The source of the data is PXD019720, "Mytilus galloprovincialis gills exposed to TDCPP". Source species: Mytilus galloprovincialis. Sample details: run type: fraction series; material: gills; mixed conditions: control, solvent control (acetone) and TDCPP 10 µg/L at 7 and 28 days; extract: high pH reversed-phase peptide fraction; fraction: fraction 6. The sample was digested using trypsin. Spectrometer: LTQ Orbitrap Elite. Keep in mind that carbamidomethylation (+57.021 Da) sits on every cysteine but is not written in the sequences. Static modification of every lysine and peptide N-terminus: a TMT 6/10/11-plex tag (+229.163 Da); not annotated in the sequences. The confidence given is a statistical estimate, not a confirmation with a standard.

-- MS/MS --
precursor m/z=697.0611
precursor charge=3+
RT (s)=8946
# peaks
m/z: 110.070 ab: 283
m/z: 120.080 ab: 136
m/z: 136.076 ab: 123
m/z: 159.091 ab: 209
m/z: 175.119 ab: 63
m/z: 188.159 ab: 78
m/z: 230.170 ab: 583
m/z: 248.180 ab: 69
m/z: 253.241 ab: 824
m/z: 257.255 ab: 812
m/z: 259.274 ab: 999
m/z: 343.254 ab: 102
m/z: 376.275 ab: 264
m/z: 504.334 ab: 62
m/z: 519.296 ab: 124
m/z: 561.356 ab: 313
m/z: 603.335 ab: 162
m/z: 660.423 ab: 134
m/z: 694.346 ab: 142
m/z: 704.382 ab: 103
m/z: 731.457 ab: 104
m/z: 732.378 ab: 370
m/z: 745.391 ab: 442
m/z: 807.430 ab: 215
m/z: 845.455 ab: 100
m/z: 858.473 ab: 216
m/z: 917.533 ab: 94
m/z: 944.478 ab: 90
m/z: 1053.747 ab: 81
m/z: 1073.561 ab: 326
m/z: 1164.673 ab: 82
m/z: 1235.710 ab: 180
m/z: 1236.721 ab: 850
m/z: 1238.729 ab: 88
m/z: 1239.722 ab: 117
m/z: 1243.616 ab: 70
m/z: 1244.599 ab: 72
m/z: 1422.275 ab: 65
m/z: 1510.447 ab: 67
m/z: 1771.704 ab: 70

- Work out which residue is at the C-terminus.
  Lysine [K].

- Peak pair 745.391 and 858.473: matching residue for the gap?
  The gap equals 113.082 and corresponds to leucine or isoleucine (L/I), which has a residue mass of 113.084.

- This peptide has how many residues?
  It contains 15 residues.

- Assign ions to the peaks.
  [(376.28, "y1 +K"), (504.33, "y2 +Q"), (561.36, "y3 +G"), (660.42, "y4 +V"), (731.46, "y5 +A"), (917.53, "y6 +W"), (519.30, "b3 +TST"), (745.39, "b5 +PE"), (858.47, "b6 +L"), (1073.56, "b8 +TN"), (159.09, "imm W"), (230.17, "cleaved tag")]

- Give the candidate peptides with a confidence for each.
  TSTPELTNVWAVGQK
ID confidence: firm

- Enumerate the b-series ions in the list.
  b3, b5, b6 and b8.